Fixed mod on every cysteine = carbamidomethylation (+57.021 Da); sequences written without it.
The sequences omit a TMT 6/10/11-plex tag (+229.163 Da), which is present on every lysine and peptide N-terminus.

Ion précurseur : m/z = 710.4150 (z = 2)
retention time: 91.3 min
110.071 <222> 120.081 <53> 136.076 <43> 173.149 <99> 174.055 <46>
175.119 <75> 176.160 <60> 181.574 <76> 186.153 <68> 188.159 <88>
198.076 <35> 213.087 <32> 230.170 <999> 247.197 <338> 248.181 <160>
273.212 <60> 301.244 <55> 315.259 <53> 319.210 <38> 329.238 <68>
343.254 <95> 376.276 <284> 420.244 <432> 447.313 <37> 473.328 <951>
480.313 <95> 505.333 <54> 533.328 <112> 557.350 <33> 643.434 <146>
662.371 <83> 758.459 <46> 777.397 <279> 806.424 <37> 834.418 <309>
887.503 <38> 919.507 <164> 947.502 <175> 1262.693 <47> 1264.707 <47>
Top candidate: W[+3.9949]IEDGIPK
Match confidence: 90%
Elemental formula: C60[13C]8H108N12[15N]2O18
Precursor mass error: -1.5 ppm
Matched intensity: 67%
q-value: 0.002
Protein: Guanine nucleotide-binding protein G(I)/G(S)/G(O) subunit gamma-13 (Gng13, Q9JMF3)
Protein positions: 37-44
Species: Mus musculus
Measured neutral mass: 1418.815 Da
Order not shown by the fragments: none
Assigned peaks:
intact tag: 230.170
y1: 376.276
b1: 420.244
y2: 473.328
a2: 505.333
b2: 533.328
y4: 643.434
b3: 662.371
y5: 758.459
b4: 777.397
a5: 806.424
b5: 834.418
y6: 887.503
a6: 919.507
b6: 947.502

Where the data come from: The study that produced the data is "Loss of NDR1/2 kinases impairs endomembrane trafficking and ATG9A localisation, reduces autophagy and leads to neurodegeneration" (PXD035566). Sampled organism(s): Mus musculus. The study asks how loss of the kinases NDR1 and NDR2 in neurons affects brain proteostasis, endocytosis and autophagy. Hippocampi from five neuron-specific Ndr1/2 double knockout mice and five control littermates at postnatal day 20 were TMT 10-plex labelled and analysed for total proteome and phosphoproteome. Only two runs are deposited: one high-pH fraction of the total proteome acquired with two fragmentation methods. Experimental condition: strain: C57BL/6J background; material: hippocampus; time: postnatal day 20; extract: total proteome (phospho-enrichment flow-through), high-pH reversed-phase fraction; tmt mix: 5 control and 5 Ndr1/2 double knockout hippocampi; fraction: high-pH fraction 4. The protease used was trypsin. Setup: Orbitrap Eclipse, HCD.